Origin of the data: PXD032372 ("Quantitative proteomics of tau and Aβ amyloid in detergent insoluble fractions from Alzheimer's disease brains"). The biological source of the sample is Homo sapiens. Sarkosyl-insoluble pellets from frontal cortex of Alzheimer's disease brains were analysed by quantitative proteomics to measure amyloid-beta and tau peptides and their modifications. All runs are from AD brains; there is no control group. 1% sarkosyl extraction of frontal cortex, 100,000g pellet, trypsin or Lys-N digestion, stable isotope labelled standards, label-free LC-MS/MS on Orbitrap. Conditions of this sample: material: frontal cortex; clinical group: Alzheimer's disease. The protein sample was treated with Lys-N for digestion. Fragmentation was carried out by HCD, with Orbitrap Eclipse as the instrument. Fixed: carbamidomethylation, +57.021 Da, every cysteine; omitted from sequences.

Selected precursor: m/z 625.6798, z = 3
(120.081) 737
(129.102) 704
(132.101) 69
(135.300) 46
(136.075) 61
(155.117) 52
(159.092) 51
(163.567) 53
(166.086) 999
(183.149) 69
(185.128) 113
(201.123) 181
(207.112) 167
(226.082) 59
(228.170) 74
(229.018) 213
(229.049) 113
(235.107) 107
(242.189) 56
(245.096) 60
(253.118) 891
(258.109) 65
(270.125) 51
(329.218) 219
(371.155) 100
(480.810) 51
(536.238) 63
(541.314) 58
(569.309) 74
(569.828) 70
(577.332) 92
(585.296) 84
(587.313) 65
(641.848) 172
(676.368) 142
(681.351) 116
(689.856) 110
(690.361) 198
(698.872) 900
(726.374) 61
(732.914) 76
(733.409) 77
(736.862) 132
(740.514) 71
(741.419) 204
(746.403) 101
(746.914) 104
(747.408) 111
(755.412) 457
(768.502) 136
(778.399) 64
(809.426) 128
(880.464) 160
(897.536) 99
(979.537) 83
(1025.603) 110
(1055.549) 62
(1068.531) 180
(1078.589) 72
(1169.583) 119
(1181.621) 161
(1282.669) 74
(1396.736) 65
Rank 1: KVTPTKELQQENIISF
Est. probability: 99%
Modifications: none
Theoretical neutral mass: 1874.0149 Da
Precursor mass error: +1.4 ppm
Matched intensity: 52%
Cleavages seen: 10 of 15
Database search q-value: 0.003
Taxon: Homo sapiens
Neutral mass: 1874.018 Da
Termini: one end was not made by the enzyme
Order not shown by the fragments: K1-V2, P4-L8
Fragment assignments: imm(F) = 120.081, y1 = 166.086, internal-VT = 201.123, b2 = 228.170, y2-18 = 235.107, y2 = 253.118, internal-QE = 258.109, b3 = 329.218, b10^2 = 577.332, b11^2 = 641.848, b12-17^2 = 690.361, b12^2 = 698.872, b13-18^2 = 746.403, b13^2 = 755.412, b8 = 897.536, b9 = 1025.603, b12 = 1396.736